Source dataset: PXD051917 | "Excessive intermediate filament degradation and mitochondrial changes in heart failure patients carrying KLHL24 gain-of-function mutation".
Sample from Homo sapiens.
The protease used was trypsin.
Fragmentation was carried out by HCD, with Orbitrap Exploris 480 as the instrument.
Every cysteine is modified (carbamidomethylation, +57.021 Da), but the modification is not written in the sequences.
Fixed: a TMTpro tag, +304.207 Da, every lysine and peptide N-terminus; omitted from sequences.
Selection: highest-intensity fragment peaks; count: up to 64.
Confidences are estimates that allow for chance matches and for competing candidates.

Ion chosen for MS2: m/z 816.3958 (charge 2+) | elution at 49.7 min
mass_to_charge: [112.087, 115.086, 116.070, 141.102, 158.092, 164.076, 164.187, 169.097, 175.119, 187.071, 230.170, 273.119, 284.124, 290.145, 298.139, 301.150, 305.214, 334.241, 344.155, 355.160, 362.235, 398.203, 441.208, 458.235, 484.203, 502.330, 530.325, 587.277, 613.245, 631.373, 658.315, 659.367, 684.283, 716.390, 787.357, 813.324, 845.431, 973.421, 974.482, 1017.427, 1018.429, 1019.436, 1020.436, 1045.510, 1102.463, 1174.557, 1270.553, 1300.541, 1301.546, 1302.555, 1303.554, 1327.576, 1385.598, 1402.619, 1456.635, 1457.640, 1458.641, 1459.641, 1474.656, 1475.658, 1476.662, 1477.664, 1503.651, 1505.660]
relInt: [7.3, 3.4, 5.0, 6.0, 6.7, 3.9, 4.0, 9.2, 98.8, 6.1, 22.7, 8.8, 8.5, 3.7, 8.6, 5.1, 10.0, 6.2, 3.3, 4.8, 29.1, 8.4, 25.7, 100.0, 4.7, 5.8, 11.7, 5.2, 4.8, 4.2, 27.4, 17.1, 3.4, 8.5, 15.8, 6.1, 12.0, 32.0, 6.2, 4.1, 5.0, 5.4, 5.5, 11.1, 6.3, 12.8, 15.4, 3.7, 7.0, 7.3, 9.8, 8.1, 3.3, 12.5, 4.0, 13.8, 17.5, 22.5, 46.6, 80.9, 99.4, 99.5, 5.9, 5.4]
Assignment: GPAEGEEAEPADR (firm, 99%)
Mods: only the fixed ones
Molecular formula: C61[13C]7H107N17[15N]2O27
Monoisotopic mass: 1630.7759 Da
Share of listed intensity explained: 51%
Bonds covered: 10 of 12
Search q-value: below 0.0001
Protein match: Protein phosphatase 1 regulatory subunit 12C (PPP1R12C, Q9BZL4)
Species: Homo sapiens
Measured neutral mass: 1630.777 Da
Marked peaks: {"458.235": "y(4)", "175.119": "y(1)", "973.421": "y(9)", "362.235": "b(1)", "658.315": "y(6)", "441.208": "y(4)-NH3", "659.367": "b(4)", "787.357": "y(7)", "1270.553": "y(12)", "1174.557": "b(9)", "845.431": "b(6)", "530.325": "b(3)", "1045.510": "b(8)", "305.214": "intact tag", "169.097": "PA internal", "273.119": "y(2)-NH3", "298.139": "PAE internal", "716.390": "b(5)", "284.124": "PAD internal", "112.087": "imm(R-NH3)", "158.092": "y(1)-NH3", "1102.463": "y(10)", "974.482": "b(7)", "334.241": "a(1)", "187.071": "EG internal", "141.102": "PA-CO internal", "502.330": "a(3)", "587.277": "y(5)", "355.160": "PAEG internal", "613.245": "PAEGEE internal", "484.203": "PAEGE internal", "631.373": "a(4)", "290.145": "y(2)", "344.155": "y(3)-NH3"}